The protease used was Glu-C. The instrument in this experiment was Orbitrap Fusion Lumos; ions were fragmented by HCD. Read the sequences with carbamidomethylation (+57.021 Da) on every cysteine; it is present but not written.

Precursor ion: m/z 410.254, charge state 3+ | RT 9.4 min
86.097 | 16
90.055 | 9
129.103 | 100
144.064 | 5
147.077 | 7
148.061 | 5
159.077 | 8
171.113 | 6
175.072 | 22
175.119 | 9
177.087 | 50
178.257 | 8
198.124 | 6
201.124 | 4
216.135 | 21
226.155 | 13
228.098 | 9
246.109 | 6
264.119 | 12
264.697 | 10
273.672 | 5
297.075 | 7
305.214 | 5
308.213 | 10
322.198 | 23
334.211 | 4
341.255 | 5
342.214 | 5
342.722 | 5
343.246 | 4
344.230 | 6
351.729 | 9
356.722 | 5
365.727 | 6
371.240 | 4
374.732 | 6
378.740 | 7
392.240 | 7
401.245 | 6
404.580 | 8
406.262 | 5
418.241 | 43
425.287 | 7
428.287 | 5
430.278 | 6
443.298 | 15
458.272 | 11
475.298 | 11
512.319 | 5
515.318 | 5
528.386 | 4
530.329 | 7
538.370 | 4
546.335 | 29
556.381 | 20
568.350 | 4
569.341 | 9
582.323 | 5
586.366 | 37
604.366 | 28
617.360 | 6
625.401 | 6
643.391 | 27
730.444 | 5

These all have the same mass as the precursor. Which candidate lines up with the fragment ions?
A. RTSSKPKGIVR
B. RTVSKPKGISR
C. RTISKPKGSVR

Option: C; peptide: RTISKPKGSVR.

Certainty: 0.99
Fragment assignments: imm L/I at 86.097; y1 at 175.119; y5^2 at 273.672; y6^2 at 322.198; b6^2 at 342.214; a3 at 343.246; b3 at 371.240; precursor-17^3 at 404.580; b7^2 at 406.262; y4 at 418.241; a4 at 430.278; b4 at 458.272; y5 at 546.335; b5-17 at 569.341; b5 at 586.366; y6 at 643.391